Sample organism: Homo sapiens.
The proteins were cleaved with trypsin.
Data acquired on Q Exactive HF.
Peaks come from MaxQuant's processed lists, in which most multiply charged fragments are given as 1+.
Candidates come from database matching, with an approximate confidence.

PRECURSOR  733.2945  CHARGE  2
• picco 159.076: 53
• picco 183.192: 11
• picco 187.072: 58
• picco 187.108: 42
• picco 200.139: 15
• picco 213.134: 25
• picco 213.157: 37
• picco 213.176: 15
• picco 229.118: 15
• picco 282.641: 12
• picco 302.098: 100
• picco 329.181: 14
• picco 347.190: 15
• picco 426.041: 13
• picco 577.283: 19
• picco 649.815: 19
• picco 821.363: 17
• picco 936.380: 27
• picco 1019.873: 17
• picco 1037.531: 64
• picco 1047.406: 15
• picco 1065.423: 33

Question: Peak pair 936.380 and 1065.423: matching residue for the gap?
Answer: The residue matching the gap of 129.043 is glutamate (E), residue mass 129.043.

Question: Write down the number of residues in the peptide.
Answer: Length: 13 residues.

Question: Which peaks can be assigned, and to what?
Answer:
159.076 → a2
187.072 → b2
200.139 → y2-H2O
229.118 → internal-VE
302.098 → b3
329.181 → y3-H2O
347.190 → y3
577.283 → y5
936.380 → y8
1047.406 → y9-H2O
1065.423 → y9

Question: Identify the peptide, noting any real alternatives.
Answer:
#1 DADVEDEDTEEAK (0.99)